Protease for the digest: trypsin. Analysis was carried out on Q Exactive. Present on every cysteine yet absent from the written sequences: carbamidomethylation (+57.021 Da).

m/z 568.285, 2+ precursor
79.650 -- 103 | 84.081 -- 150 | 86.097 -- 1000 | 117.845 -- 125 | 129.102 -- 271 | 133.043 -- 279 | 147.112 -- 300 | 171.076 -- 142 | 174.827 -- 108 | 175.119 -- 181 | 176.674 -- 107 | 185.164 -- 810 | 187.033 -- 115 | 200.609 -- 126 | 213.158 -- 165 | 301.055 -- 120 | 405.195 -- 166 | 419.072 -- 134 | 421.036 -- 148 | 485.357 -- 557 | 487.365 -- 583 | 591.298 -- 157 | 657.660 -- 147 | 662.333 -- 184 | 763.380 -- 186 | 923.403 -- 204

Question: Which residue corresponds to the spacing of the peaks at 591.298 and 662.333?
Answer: Gap of 71.035 observed, consistent with residue mass 71.037 for alanine (A).

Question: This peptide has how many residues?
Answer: 10 residues.

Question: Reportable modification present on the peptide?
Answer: No reportable modification.

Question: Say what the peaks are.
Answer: y_1 147.112, y_3 405.195, y_5 591.298, y_6 662.333, y_7 763.380, y_8 923.403, b_2 213.158, y_1-H2O 129.102, a_2 185.164, Imm-K-NH3 84.081, Imm-L/I 86.097, Imm-C(cam) 133.043

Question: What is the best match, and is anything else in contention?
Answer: VICTASVEEK (confidence 99%)